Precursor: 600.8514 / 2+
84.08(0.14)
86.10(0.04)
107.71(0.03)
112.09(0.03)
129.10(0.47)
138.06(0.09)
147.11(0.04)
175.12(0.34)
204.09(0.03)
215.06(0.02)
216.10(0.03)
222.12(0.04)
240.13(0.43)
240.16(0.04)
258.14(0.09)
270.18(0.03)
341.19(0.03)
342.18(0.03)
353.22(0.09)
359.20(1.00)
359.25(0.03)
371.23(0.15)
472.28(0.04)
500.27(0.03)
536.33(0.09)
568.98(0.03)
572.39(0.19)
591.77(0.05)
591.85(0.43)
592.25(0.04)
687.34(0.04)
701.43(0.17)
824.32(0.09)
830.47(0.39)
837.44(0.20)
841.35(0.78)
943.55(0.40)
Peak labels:
m/z 175.12: y(1)
m/z 572.39: y(5)
m/z 701.43: y(6)
m/z 830.47: y(7)
m/z 943.55: y(8)
m/z 472.28: y(8)(2+)
m/z 536.33: y(9)(2+)
m/z 258.14: b(2)
m/z 371.23: b(3)
m/z 500.27: b(4)
m/z 240.13: b(2)-H2O
m/z 353.22: b(3)-H2O
m/z 591.85: precursor-H2O(2+)
m/z 270.18: int GVI
m/z 84.08: K-NH3 immonium
m/z 86.10: L/I immonium
m/z 112.09: R-NH3 immonium
Match: EKIEEGVIKR, 0.99
PTMs: none
Monoisotopic mass: 1199.6874 Da
Mass error: +0.7 ppm
Intensity explained: 50%
Cleavages seen: 6 of 9
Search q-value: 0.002
From protein: NADP-dependent oxidoreductase domain-containing protein (A0A7M7GH43)
Observed mass: 1199.688 Da
Order not shown by the fragments: G6-K9

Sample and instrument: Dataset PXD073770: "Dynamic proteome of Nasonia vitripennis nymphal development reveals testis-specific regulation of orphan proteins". Taxon: Nasonia vitripennis. Proteolytic enzyme: trypsin. MS used: Q Exactive HF.